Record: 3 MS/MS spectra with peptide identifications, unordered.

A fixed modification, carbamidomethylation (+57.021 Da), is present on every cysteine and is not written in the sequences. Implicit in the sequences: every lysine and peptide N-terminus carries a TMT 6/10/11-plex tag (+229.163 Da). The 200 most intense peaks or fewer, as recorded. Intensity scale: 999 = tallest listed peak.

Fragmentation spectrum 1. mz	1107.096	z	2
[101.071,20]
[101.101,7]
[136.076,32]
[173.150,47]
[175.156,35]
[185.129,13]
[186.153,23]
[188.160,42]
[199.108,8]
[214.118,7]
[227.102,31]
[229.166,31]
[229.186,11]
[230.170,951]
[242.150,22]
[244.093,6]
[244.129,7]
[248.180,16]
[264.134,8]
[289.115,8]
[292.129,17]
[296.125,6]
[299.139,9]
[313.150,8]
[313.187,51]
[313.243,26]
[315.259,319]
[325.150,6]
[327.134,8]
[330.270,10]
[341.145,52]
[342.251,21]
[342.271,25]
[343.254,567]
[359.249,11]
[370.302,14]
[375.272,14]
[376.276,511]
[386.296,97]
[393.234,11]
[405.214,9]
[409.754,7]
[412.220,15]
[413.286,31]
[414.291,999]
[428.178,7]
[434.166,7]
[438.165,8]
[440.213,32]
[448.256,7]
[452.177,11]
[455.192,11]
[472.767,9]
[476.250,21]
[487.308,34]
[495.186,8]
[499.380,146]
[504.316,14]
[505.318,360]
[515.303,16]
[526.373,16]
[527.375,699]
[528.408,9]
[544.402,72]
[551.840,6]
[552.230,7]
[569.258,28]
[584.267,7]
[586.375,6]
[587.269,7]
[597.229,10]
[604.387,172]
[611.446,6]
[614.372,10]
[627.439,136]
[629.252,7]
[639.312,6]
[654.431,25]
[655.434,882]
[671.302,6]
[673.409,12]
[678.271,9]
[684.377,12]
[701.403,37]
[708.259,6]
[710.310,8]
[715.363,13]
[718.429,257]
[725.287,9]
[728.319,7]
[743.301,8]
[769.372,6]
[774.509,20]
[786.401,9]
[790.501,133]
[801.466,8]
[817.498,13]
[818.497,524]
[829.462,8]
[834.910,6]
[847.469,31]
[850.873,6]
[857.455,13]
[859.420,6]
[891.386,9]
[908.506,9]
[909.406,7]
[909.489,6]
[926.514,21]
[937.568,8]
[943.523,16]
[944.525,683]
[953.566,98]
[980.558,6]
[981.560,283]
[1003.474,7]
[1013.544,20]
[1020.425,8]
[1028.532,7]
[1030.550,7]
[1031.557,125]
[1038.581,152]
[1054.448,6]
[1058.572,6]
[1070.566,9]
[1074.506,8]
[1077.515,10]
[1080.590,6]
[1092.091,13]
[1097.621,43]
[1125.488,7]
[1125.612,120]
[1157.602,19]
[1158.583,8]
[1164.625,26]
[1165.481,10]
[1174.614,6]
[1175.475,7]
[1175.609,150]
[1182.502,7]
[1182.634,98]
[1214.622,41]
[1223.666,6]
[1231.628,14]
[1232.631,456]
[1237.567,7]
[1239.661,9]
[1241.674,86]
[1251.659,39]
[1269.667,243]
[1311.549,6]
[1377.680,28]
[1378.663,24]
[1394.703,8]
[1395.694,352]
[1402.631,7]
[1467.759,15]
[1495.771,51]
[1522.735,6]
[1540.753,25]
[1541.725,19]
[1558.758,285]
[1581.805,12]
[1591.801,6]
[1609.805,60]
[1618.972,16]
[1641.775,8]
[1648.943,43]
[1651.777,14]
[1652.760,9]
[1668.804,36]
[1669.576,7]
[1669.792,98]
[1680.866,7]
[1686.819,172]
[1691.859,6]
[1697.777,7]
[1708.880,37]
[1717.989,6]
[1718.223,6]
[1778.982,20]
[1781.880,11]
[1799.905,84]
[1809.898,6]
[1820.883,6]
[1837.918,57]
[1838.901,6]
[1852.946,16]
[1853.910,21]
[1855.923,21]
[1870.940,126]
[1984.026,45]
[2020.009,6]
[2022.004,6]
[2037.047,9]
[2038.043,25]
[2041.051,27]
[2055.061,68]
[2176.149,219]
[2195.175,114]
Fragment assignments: 376.276 [y1], 505.318 [y2], 604.387 [y3], 718.429 [y4], 847.469 [y5], 944.525 [y6], 1031.557 [y7], 1175.609 [y9], 1232.631 [y10], 1395.694 [y11], 1558.758 [y12], 1686.819 [y13], 1799.905 [y14], 1870.940 [y15], 343.254 [b1], 414.291 [b2], 527.375 [b3], 655.434 [b4], 818.497 [b5], 981.560 [b6], 1038.581 [b7], 1125.612 [b8], 1182.634 [b9], 1269.667 [b10], 1495.771 [b12], 1609.805 [b13], 1708.880 [b14], 1837.918 [b15], 359.249 [y1-NH3], 487.308 [y2-H2O], 586.375 [y3-H2O], 701.403 [y4-NH3], 829.462 [y5-H2O], 926.514 [y6-H2O], 1013.544 [y7-H2O], 1070.566 [y8-H2O], 1157.602 [y9-H2O], 1158.583 [y9-NH3], 1214.622 [y10-H2O], 1377.680 [y11-H2O], 1378.663 [y11-NH3], 1540.753 [y12-H2O], 1541.725 [y12-NH3], 1668.804 [y13-H2O], 1669.792 [y13-NH3], 834.910 [y13-H2O^2], 1781.880 [y14-H2O], 1853.910 [y15-NH3], 801.466 [b5-NH3], 1164.625 [b9-H2O], 1251.659 [b10-H2O], 1591.801 [b13-H2O], 1691.859 [b14-NH3], 1820.883 [b15-NH3], 315.259 [a1], 386.296 [a2], 499.380 [a3], 627.439 [a4], 790.501 [a5], 953.566 [a6], 1097.621 [a8], 1241.674 [a10], 1467.759 [a12], 1581.805 [a13], 185.129 [int AI], 199.108 [int PE-CO], 214.118 [int NV], 227.102 [int PE], 242.150 [int IQ], 244.093 [int EN], 264.134 [int QY-CO], 289.115 [int GSGS], 292.129 [int QY], 299.139 [int YY-CO], 313.187 [int AIQ], 327.134 [int YY], 341.145 [int PEN], 405.214 [int IQY], 428.178 [int SPEN], 440.213 [int PENV], 455.192 [int QYY], 476.250 [int AIQY], 569.258 [int PENVE], 101.071 [imm(Q)], 136.076 [imm(Y)], 230.170 [tag ion]
Potential peptides: {"IAIQYYGSGSPENVEK": "firm, 99%"}
Modified residues: only the fixed ones; Molecular formula: C94[13C]8H159N21[15N]2O31; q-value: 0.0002

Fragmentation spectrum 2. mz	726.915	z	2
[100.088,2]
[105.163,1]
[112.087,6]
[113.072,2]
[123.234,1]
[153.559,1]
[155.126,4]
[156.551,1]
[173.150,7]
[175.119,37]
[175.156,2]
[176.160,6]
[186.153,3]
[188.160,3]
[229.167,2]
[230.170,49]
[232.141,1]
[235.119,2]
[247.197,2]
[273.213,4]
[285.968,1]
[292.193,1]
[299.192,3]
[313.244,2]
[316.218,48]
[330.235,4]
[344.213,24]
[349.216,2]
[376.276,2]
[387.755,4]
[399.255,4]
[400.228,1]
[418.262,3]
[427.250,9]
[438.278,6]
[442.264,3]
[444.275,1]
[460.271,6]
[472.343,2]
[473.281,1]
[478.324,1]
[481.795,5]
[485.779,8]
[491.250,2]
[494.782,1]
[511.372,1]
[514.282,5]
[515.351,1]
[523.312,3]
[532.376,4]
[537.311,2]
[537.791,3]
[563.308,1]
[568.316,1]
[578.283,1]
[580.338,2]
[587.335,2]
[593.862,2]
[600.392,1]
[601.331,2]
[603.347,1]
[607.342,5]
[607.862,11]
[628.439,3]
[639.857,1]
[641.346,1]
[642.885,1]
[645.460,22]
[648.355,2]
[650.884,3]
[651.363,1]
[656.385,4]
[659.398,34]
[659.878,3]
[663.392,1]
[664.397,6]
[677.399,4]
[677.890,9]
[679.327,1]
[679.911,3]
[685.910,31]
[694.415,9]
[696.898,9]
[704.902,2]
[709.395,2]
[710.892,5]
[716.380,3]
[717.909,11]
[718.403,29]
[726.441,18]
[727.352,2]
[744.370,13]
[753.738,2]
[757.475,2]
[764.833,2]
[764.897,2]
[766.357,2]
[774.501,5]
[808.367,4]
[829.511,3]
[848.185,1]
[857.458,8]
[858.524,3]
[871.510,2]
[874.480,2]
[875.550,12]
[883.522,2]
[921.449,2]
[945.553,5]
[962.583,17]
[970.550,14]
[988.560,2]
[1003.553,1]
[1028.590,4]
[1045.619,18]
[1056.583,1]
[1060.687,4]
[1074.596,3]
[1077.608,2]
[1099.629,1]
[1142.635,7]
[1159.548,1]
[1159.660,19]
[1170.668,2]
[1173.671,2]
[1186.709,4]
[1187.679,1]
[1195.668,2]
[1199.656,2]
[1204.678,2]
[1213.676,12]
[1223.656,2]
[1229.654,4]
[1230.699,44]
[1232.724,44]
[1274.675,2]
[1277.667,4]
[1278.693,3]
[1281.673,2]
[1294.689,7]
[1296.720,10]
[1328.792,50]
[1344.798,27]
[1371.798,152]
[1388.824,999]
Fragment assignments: 175.119 [y1], 532.376 [y2], 645.460 [y3], 774.501 [y4], 387.755 [y4^2], 875.550 [y5], 438.278 [y5^2], 962.583 [y6], 481.795 [y6^2], 344.213 [b1], 491.250 [b2], 578.283 [b3], 679.327 [b4], 808.367 [b5], 921.449 [b6], 639.857 [b7^2], 515.351 [y2-NH3], 628.439 [y3-NH3], 757.475 [y4-NH3], 858.524 [y5-NH3], 945.553 [y6-NH3], 473.281 [y6-NH3^2], 1045.619 [y7-CH4SO], 427.250 [b2-CH4SO], 514.282 [b3-CH4SO], 744.370 [b5-CH4SO], 857.458 [b6-CH4SO], 316.218 [a1], 717.909 [parent-H2O^2], 718.403 [parent-NH3^2], 112.087 [imm(R-NH3)], 230.170 [tag ion]
Potential peptides: {"NM(+15.99)STELKR": "good, 90%"}
Modified residues: oxidation on M2; Molecular formula: C55[13C]8H111N15[15N]2O19S; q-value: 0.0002

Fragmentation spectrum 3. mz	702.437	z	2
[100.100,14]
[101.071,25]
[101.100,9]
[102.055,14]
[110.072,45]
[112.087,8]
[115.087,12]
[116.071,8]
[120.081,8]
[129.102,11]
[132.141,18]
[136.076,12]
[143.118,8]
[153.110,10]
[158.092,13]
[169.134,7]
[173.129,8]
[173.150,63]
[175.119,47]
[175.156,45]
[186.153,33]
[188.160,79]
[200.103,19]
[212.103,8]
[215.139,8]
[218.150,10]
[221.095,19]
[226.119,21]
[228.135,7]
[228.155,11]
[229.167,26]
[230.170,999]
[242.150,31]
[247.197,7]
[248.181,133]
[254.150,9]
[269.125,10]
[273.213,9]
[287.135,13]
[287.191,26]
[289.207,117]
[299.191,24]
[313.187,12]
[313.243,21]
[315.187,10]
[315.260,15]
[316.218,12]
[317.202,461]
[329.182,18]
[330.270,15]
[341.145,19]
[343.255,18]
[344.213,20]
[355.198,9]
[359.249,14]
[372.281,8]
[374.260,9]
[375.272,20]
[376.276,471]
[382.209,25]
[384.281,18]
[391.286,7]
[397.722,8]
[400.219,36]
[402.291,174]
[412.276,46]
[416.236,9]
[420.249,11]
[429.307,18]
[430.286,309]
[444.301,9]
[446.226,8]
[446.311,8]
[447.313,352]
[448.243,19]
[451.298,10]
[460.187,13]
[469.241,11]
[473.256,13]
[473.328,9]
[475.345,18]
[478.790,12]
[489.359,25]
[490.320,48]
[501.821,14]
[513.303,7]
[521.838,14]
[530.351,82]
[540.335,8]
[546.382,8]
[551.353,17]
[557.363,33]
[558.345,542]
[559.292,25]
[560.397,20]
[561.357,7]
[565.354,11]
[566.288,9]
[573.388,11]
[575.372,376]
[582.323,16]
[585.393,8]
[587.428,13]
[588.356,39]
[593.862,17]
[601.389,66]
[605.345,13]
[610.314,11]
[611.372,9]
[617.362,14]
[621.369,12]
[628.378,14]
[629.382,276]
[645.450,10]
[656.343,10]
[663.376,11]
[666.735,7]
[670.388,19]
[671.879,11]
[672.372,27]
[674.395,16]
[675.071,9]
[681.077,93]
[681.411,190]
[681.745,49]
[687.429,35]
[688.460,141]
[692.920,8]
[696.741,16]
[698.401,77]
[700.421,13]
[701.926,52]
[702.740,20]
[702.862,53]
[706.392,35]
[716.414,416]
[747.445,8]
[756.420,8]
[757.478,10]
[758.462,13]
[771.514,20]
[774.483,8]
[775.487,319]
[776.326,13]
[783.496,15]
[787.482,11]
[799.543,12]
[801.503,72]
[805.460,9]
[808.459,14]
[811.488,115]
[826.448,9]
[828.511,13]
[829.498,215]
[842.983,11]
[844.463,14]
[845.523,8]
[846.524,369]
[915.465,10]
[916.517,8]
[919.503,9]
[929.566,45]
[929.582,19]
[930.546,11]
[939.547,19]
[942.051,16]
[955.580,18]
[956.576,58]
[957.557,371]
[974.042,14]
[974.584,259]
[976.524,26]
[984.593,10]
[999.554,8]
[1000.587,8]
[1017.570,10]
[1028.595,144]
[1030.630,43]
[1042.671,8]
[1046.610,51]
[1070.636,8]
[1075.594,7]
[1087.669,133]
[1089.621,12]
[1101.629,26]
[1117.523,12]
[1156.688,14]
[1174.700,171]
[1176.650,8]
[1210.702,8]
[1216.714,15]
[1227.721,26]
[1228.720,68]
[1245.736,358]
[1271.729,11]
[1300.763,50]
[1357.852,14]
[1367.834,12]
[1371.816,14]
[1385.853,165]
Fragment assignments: 376.276 [y1], 447.313 [y2], 575.372 [y3], 688.460 [y4], 775.487 [y5], 846.524 [y6], 974.584 [y7], 1087.669 [y8], 317.202 [b1], 430.286 [b2], 558.345 [b3], 629.382 [b4], 716.414 [b5], 829.498 [b6], 957.557 [b7], 1028.595 [b8], 359.249 [y1-NH3], 557.363 [y3-H2O], 757.478 [y5-H2O], 758.462 [y5-NH3], 828.511 [y6-H2O], 956.576 [y7-H2O], 478.790 [y7-H2O^2], 1070.636 [y8-NH3], 412.276 [b2-H2O], 540.335 [b3-H2O], 611.372 [b4-H2O], 698.401 [b5-H2O], 811.488 [b6-H2O], 939.547 [b7-H2O], 289.207 [a1], 402.291 [a2], 530.351 [a3], 601.389 [a4], 801.503 [a6], 929.566 [a7], 200.103 [int QA], 242.150 [int IQ], 269.125 [int QAS-H2O], 287.135 [int QAS], 313.187 [int IQA], 329.182 [int SIQ], 400.219 [int IQAS], 101.071 [imm(Q)], 230.170 [tag ion]
Potential peptides: {"SIQASIQAK": "firm, 99%"}
Modified residues: only the fixed ones; Molecular formula: C56[13C]8H112N14[15N]2O18; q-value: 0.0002

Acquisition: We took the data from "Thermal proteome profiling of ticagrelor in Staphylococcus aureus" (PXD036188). The sample comes from Staphylococcus aureus. The protease used was trypsin. Acquisition instrument: Q Exactive.